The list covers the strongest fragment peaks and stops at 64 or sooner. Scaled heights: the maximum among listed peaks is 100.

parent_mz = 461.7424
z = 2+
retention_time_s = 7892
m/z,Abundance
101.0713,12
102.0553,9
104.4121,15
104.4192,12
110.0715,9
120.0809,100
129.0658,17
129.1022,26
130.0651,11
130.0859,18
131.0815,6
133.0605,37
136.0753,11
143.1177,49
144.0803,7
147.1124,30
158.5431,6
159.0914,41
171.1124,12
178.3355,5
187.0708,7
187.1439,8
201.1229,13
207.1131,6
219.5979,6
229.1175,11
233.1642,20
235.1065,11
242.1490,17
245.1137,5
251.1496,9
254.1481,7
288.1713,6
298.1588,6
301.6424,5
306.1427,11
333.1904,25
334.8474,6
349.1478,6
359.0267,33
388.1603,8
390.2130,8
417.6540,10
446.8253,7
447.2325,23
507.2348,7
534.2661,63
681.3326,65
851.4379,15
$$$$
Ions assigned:
147.1124  y1 +K
333.1904  y2 +W
390.2130  y3 +G
447.2325  y4 +G
534.2661  y5 +S
681.3326  y6 +F
851.4379  y8 +GL
129.0658  b2 +AG
242.1490  b3 +L
129.1022  y1-H2O
130.0859  y1-NH3
101.0713  a2
143.1177  internal GL-CO
171.1124  internal GL
207.1131  internal FS-CO
235.1065  internal FS
349.1478  internal FSGG
388.1603  internal SGGW
120.0809  F immonium
159.0914  W immonium
Putative peptide: AGLFSGGWK
Estimated confidence: 0.99
Mods: none
Formula: C44H63N11O11
Calculated mass: 921.4709 Da
Explained intensity: 64%
Cleavages seen: 8 of 8
Order taken from the database: none

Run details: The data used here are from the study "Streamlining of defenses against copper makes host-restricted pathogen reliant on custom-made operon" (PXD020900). Sample organism: Bordetella bronchiseptica. Sample conditions: material: cells; medium: Stainer-Scholte medium. Digestion protease: trypsin. Spectra were acquired on Q Exactive.